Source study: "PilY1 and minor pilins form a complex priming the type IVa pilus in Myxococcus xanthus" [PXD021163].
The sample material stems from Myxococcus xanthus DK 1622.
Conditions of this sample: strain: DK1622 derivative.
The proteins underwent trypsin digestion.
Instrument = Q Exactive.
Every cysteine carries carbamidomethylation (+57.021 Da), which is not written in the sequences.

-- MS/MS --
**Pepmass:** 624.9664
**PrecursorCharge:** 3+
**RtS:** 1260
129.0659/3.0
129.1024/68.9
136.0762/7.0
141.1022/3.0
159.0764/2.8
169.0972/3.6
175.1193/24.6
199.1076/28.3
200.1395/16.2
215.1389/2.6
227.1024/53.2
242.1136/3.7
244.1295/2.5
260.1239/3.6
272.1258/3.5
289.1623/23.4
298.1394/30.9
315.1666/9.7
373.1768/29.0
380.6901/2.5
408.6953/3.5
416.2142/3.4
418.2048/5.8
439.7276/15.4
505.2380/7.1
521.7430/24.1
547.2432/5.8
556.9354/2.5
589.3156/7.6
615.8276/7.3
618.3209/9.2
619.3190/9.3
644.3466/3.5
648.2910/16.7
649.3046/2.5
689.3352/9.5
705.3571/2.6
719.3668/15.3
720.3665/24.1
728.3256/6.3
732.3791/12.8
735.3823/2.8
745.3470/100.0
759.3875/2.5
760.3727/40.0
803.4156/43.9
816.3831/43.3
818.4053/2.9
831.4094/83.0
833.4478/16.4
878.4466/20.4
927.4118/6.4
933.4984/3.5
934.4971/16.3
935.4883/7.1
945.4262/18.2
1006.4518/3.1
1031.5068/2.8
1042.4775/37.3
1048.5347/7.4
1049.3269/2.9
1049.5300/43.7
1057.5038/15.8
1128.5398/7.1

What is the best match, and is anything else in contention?
FREQAGAAPEAPTENER
Probability correct: 99%
Other possibilities: none

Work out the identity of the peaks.
m/z 175.1193: y1
m/z 418.2048: y3
m/z 547.2432: y4
m/z 648.2910: y5
m/z 745.3470: y6
m/z 373.1768: y6^2+
m/z 816.3831: y7
m/z 408.6953: y7^2+
m/z 945.4262: y8
m/z 1042.4775: y9
m/z 521.7430: y9^2+
m/z 689.3352: b6
m/z 760.3727: b7
m/z 380.6901: b7^2+
m/z 831.4094: b8
m/z 1057.5038: b10
m/z 1128.5398: b11
m/z 728.3256: y6-17
m/z 927.4118: y8-18
m/z 732.3791: a7
m/z 803.4156: a8
m/z 129.0659: int AG
m/z 141.1022: int AP-28
m/z 169.0972: int AP
m/z 199.1076: int PT
m/z 227.1024: int PE
m/z 298.1394: int APE
Likely co-fragmented peptide: AKDTLTITDNR (2+, m/z 624.33): b2 200.1395, y2 289.1623, b3 315.1666, b4 416.2142, y4 505.2380, y5 618.3209, y6 719.3668, y8 933.4984